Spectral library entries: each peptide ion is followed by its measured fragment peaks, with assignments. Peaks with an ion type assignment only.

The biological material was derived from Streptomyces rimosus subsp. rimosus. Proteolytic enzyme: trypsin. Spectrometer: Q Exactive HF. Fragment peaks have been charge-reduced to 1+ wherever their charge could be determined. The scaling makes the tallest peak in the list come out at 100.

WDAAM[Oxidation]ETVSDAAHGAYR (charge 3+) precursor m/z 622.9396
peak 1147.556 I=57.12 [y11]
peak 1046.508 I=62.27 [y10]
peak 947.433 I=100.00 [y9]
peak 745.376 I=46.71 [y7]
peak 674.339 I=31.28 [y6]
peak 603.303 I=77.70 [y5]
peak 466.243 I=48.42 [y4]
peak 302.114 I=28.39 [b2]
peak 175.119 I=78.24 [y1]
peak 159.091 I=84.67 [W immonium]
peak 136.076 I=25.40 [Y immonium]
Confidence: 0.99

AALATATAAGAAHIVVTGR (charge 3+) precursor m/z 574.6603
peak 1223.687 I=17.08 [y13]
peak 1051.595 I=48.54 [y11]
peak 980.564 I=23.14 [y10]
peak 781.472 I=20.30 [y7]
peak 644.404 I=15.83 [y6]
peak 531.331 I=20.38 [y5]
peak 316.167 I=29.54 [y3-NH3]
peak 256.166 I=30.64 [b3]
peak 175.120 I=100.00 [y1]
peak 158.092 I=21.83 [y1-NH3]
peak 143.082 I=20.29 [b2]
Confidence: 0.99

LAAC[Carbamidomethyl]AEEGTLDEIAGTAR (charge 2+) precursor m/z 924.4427
peak 1592.748 I=19.18 [y15]
peak 1432.695 I=57.28 [y14]
peak 1361.660 I=66.20 [y13]
peak 1232.609 I=100.00 [y12]
peak 1103.576 I=94.72 [y11]
peak 1046.554 I=24.54 [y10]
peak 945.506 I=37.34 [y9]
peak 832.417 I=41.76 [y8]
peak 717.398 I=35.22 [y7]
peak 475.266 I=39.88 [y5]
peak 404.226 I=26.56 [y4]
peak 185.129 I=46.52 [b2]
peak 175.119 I=84.24 [y1]
peak 157.134 I=18.60 [a2]
peak 133.043 I=21.56 [C(cam) immonium]
Confidence: 0.99